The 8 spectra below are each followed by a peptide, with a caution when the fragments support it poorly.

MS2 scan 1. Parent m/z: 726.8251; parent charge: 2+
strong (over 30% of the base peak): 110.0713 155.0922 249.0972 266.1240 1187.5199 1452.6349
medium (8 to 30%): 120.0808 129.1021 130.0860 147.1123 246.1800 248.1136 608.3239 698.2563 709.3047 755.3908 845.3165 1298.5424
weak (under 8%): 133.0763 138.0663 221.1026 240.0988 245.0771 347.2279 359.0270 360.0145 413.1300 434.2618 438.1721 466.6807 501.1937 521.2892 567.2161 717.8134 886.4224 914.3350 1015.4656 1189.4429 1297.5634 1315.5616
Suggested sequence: no confident match

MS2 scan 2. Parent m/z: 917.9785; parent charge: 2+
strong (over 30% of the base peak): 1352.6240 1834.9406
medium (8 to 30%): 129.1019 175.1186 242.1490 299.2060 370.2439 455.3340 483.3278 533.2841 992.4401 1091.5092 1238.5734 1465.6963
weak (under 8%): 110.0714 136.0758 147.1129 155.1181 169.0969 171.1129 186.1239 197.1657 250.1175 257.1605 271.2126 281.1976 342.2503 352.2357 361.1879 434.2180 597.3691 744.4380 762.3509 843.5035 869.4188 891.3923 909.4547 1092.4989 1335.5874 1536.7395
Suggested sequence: no reliable match

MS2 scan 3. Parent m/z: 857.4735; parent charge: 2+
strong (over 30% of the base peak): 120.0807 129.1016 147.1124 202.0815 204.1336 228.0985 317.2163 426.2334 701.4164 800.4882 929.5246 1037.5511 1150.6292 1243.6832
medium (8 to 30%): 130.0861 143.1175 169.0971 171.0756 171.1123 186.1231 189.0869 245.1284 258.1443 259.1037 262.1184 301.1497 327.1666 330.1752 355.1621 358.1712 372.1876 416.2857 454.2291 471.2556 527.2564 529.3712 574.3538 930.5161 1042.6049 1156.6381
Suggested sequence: STGFGLIYNSVADLKK as its M+1 isotope
Assignment confidence: 0.75
Other candidates: -
Matched peaks: 120.0807 (imm F); 129.1016 (y1-H2O); 130.0861 (y1-NH3); 147.1124 (y1); 171.0756 (b2-H2O); 189.0869 (b2); 228.0985 (b3-H2O); 258.1443 (internal SVA); 262.1184 (internal GFG); 301.1497 (internal NSV); 372.1876 (internal NSVA); 574.3538 (y5); 1037.5511 (y9); 1150.6292 (y10)

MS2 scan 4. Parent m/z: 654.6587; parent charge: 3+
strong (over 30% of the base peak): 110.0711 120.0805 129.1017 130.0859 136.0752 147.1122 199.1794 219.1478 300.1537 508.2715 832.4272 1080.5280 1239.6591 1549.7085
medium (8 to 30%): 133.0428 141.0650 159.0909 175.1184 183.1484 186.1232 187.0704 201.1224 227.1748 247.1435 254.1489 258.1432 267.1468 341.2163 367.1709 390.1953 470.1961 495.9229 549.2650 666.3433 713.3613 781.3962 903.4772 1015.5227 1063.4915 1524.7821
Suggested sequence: not identified

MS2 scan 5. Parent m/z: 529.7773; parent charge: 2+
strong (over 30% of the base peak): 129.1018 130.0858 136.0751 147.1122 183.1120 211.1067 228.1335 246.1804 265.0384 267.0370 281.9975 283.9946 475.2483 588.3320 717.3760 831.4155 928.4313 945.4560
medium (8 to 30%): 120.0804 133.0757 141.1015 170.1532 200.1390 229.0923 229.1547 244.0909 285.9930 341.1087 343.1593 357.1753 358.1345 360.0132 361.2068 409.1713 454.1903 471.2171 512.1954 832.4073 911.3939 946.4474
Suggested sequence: no peptide assigned

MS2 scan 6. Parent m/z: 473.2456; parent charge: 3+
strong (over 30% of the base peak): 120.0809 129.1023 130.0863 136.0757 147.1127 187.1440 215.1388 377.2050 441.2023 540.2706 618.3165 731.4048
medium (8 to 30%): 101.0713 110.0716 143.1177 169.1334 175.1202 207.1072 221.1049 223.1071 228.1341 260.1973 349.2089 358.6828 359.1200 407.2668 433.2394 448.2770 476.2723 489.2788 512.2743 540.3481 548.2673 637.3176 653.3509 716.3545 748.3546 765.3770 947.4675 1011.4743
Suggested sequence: unknown

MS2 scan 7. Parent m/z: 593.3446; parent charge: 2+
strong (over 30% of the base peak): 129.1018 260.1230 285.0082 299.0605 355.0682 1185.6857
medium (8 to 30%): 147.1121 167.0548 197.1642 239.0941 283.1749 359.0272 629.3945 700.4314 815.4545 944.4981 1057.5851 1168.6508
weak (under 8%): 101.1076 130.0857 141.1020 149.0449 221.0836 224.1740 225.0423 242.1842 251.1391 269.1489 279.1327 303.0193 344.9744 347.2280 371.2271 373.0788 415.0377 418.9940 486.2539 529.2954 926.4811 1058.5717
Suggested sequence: KLEDAPK(+57.02)SIK
Assignment confidence: 0.75
Other candidates: -
Matched peaks: 101.1076 (a1); 129.1018 (y1-H2O); 130.0857 (y1-NH3); 147.1121 (y1); 224.1740 (b2-H2O); 242.1842 (b2); 347.2280 (y3); 371.2271 (b3); 486.2539 (b4); 529.2954 (y9²⁺); 629.3945 (y5); 700.4314 (y6); 815.4545 (y7); 926.4811 (b8); 944.4981 (y8); 1057.5851 (y9); 1185.6857 (p)

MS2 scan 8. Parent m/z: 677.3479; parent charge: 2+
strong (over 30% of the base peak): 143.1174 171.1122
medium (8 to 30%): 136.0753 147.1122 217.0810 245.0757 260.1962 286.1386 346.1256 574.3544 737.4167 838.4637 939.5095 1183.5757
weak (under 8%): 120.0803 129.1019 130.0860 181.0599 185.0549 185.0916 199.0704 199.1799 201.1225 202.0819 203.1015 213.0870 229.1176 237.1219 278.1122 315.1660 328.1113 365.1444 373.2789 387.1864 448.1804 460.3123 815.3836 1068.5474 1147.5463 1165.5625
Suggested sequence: GIDETTYNSILK
Assignment confidence: 0.99
Other candidates: -
Modifications: none | Formula: C59H96N14O22 | Theoretical neutral mass: 1352.6824 Da | Error: -0.8 ppm | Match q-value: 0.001
Matched peaks: 129.1019 (y1-H2O); 130.0860 (y1-NH3); 136.0753 (imm Y); 143.1174 (a2); 147.1122 (y1); 171.1122 (b2); 185.0916 (internal TT-H2O); 201.1225 (internal SI); 202.0819 (internal NS); 203.1015 (internal TT); 217.0810 (internal DE-CO); 229.1176 (internal ID); 245.0757 (internal DE); 260.1962 (y2); 278.1122 (internal YN); 286.1386 (b3); 315.1660 (internal NSI); 328.1113 (internal DET-H2O); 346.1256 (internal DET); 365.1444 (internal YNS); 373.2789 (y3); 460.3123 (y4); 574.3544 (y5); 737.4167 (y6); 838.4637 (y7); 939.5095 (y8); 1068.5474 (y9); 1165.5625 (y10-H2O); 1183.5757 (y10)

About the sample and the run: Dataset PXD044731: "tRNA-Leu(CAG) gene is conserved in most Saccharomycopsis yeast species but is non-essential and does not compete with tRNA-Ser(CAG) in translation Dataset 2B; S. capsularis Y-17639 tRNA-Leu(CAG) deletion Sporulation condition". This sample is of Saccharomycopsis capsularis origin. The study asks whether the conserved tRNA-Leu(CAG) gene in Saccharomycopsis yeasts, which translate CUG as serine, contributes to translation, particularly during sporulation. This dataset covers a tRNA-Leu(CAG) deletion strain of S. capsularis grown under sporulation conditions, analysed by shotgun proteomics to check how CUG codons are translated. The peptides come from proteins digested with trypsin. Tandem mass spectra were obtained on Q Exactive. The peak lists were processed by MaxQuant, which moves fragments of known charge to their 1+ m/z.